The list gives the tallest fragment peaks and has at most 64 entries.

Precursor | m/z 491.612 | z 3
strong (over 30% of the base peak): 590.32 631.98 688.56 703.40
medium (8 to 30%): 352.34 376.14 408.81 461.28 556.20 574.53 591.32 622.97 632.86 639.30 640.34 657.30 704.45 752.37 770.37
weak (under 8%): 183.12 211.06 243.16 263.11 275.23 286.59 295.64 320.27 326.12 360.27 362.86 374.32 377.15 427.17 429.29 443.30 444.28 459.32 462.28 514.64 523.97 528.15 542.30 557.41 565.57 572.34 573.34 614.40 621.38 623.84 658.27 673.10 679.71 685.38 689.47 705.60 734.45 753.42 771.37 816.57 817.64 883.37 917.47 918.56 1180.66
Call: PLDTETIIESVKK
Estimated probability: 99%
Chemical formula: C65H113N15O23
Matched intensity: 81%
Backbone bonds with an ion: 11 of 12
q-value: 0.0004
Species: Mesomycoplasma hyopneumoniae
Stretches of unproven order: none
Annotation:
183.12  a(2)
211.06  b(2)
275.23  y(2)
295.64  y(5)++
326.12  b(3)
352.34  y(6)++
374.32  y(3)
408.81  y(7)++
427.17  b(4)
443.30  y(4)-H2O
461.28  y(4)
462.28  y(4) 13C
523.97  y(9)++
556.20  b(5)
572.34  y(5)-H2O
574.53  y(10)++
590.32  y(5)
591.32  y(5) 13C
622.97  y(11)-H2O++
631.98  y(11)++
639.30  b(6)-H2O
640.34  b(6)-H2O 13C
657.30  b(6)
658.27  b(6) 13C
685.38  y(6)-H2O
688.56  y(12)++
703.40  y(6)
704.45  y(6) 13C
752.37  b(7)-H2O
753.42  b(7)-H2O 13C
770.37  b(7)
771.37  b(7) 13C
816.57  y(7)
817.64  y(7) 13C
883.37  b(8)
917.47  y(8)
918.56  y(8) 13C

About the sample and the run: The study covers Mesomycoplasma hyopneumoniae 232 and Mycoplasma feriruminatoris. The sample: strain: 232; material: cells; medium: Hayflick medium without glucose with 0.5% sodium pyruvate; time: 48 h growth. Peptides were produced with trypsin as the protease. MS/MS on LTQ Orbitrap Velos, fragmentation by CID. The fragment scans are low resolution (about ±0.5 m/z).